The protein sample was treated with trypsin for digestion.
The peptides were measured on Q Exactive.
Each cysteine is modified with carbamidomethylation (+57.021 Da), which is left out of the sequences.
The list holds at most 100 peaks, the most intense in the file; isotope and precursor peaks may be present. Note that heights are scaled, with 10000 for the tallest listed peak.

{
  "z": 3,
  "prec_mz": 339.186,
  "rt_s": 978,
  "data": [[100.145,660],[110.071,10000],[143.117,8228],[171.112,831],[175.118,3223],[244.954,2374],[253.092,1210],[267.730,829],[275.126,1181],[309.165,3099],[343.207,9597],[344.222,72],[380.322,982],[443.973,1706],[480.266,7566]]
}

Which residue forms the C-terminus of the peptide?
Arginine, written R.

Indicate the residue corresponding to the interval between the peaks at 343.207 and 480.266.
The residue matching the gap of 137.059 is histidine (H), residue mass 137.059.

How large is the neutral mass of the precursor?
The expression (m/z − 1.00728) × 3 evaluates to 1014.536 Da.

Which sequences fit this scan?
  AVIDHHPAR, probability 99%

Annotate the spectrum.
* 110.071 = Imm-H
* 343.207 = y3
* 143.117 = a2
* 480.266 = y4
* 175.118 = y1
* 309.165 = y5++
* 253.092 = int. DH
* 275.126 = int. HH
* 171.112 = b2

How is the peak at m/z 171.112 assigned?
The ion observed at m/z 171.112 is b2. It represents the first 2 residues (AV), charge 1+.